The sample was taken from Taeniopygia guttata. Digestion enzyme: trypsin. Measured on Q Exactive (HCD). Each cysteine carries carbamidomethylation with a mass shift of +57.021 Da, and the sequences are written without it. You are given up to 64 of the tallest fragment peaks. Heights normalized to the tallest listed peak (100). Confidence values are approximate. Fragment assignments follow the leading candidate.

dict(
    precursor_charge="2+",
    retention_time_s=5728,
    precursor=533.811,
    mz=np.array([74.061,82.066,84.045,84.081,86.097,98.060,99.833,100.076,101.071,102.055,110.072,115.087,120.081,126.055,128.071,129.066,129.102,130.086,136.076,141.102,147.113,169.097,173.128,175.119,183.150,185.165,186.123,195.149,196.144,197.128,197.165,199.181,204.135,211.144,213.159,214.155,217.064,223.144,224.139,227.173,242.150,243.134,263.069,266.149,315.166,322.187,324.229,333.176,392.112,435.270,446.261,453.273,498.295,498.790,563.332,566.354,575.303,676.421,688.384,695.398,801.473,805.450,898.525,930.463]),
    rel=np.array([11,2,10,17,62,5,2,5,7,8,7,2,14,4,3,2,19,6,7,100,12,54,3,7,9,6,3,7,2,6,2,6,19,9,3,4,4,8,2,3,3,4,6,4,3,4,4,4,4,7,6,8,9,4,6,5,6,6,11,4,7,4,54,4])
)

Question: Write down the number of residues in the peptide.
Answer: Residues: 10.

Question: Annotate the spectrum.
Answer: 141.102 = a2; 86.097 = Imm-L/I; 898.525 = y8; 169.097 = b2; 129.102 = y1-18; 204.135 = y2; 84.081 = Imm-K-17; 147.113 = y1; 688.384 = y6; 84.045 = Imm-E-18; 183.150 = int PL-28; 498.295 = y9^2; 211.144 = int PL; 102.055 = Imm-E; 453.273 = int PLLE; 801.473 = y7; 130.086 = y1-17; 446.261 = y4; 199.181 = int LL-28; 575.303 = y5; 566.354 = int PLLEL; 243.134 = int LE; 695.398 = int PLLELE; 333.176 = y3; 324.229 = int PLL; 266.149 = b3; 186.123 = y2-18; 315.166 = y3-18; 227.173 = int LL

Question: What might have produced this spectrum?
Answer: {"APPLLELEGK": 0.99}

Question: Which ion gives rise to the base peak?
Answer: The identity of the m/z 141.102 peak is a2: the first 2 residues (AP), charge 1+, minus CO.

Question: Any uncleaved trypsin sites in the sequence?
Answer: No missed cleavages.